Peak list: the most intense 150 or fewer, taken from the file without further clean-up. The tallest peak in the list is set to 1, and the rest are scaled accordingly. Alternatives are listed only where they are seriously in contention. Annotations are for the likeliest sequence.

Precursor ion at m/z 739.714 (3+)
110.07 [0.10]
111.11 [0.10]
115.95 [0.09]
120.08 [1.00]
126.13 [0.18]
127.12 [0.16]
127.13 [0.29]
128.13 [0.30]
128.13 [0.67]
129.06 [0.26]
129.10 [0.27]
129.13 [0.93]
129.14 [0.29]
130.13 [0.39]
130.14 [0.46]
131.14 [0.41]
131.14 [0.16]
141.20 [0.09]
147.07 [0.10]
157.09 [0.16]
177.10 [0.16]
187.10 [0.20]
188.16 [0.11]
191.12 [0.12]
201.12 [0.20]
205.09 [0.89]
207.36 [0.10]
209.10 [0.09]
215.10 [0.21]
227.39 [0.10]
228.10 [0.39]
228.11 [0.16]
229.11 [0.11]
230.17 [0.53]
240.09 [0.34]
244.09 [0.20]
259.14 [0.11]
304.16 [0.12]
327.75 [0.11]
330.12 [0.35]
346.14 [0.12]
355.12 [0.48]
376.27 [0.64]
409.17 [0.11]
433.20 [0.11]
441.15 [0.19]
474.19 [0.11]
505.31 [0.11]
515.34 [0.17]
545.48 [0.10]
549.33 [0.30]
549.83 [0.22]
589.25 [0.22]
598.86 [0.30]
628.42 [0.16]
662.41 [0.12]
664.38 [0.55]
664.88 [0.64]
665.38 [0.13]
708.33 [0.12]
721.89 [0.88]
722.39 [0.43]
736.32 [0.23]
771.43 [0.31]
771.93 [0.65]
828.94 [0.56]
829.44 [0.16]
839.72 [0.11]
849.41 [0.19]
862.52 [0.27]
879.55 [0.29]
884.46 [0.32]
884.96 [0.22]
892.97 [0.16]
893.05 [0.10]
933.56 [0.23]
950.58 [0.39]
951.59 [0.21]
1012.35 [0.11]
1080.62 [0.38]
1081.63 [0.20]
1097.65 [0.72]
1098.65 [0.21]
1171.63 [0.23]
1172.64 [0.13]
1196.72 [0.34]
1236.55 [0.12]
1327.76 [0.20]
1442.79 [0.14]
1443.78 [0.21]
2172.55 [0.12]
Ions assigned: 376.27: y(1), 879.55: y(5), 950.58: y(6), 1097.65: y(7), 549.33: y(7)++, 1196.72: y(8), 598.86: y(8)++, 1327.76: y(9), 664.38: y(9)++, 1442.79: y(10), 721.89: y(10)++, 771.43: y(11)++, 828.94: y(12)++, 892.97: y(13)++, 205.09: b(2), 304.16: b(3), 433.20: b(4), 515.34: y(2)-NH3, 628.42: y(3)-NH3, 862.52: y(5)-NH3, 933.56: y(6)-NH3, 1080.62: y(7)-NH3, 884.46: y(13)-NH3++, 177.10: a(2), 129.10: internal GV-CO, 157.09: internal GV, 187.10: internal DV-CO, 201.12: internal VE-CO, 215.10: internal DV, 229.11: internal VE, 244.09: internal QD, 330.12: internal DVD, 346.14: internal VDM, 120.08: immonium F, 230.17: tag ion, 126.13: tag reporter, 127.12: tag reporter, 127.13: tag reporter, 128.13: tag reporter, 128.13: tag reporter, 129.13: tag reporter, 129.14: tag reporter, 130.13: tag reporter, 130.14: tag reporter, 131.14: tag reporter, 131.14: tag reporter, 549.83: y(7)++ 13C, 664.88: y(9)++ 13C, 665.38: y(9)++ 13C2, 722.39: y(10)++ 13C, 829.44: y(12)++ 13C, 884.96: y(13)-NH3++ 13C, 951.59: y(6) 13C, 1081.63: y(7)-NH3 13C, 1098.65: y(7) 13C, 1443.78: y(10) 13C
Candidate: FGVEQDVDMVFASFIRK(tmt) (near certain)
PTMs: a TMT 6/10/11-plex tag on K17
Formula: C99[13C]4H158N23[15N]O28S
Theoretical neutral mass: 2216.1503 Da
Cleavages seen: 12 of 16
Taxon: Mus musculus
Order not fixed by the main ion series: F1-G2, S13-R16

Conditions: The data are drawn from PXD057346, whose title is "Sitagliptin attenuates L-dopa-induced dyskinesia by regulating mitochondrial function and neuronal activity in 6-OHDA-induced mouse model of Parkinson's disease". Species sampled: Mus musculus. Conditions of this sample: run type: fraction series; material: striatum; mixed conditions: vehicle + L-dopa and sitagliptin + L-dopa; fraction: fraction 11. Proteins were cut into peptides with trypsin. Instrument = Orbitrap Exploris 240; fragmentation = HCD.